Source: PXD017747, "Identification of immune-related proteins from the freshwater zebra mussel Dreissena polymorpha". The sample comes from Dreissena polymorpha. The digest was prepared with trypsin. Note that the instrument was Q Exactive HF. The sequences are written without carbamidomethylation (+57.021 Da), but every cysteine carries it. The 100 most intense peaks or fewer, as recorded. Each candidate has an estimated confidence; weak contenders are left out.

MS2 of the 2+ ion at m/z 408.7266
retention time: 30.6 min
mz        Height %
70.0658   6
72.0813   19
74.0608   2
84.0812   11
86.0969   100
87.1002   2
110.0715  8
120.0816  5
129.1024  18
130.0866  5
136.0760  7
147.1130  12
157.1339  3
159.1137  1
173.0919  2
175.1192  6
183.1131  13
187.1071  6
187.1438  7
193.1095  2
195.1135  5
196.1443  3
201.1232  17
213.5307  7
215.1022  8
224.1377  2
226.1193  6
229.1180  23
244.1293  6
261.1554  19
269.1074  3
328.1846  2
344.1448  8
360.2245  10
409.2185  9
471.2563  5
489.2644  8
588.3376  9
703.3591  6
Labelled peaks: y1+ at 147.1130; y2+ at 261.1554; y3+ at 360.2245; y4+ at 489.2644; y5+ at 588.3376; y6+ at 703.3591; b2+ at 229.1180; b3+ at 328.1846; y1-H2O+ at 129.1024; y1-NH3+ at 130.0866; y2-NH3+ at 244.1293; y4-H2O+ at 471.2563; a2+ at 201.1232; internal DV-CO at 187.1071; internal DV at 215.1022; internal DVE at 344.1448; imm(V) at 72.0813; imm(K-NH3) at 84.0812; imm(L/I) at 86.0969; imm(L/I) M+1 at 87.1002
Interpretation: LDVEVNK
Reliability: secure
Chemical formula: C35H61N9O13
Calculated mass: 815.4389 Da
Precursor error: -0.3 ppm
Cleavages seen: 6 of 6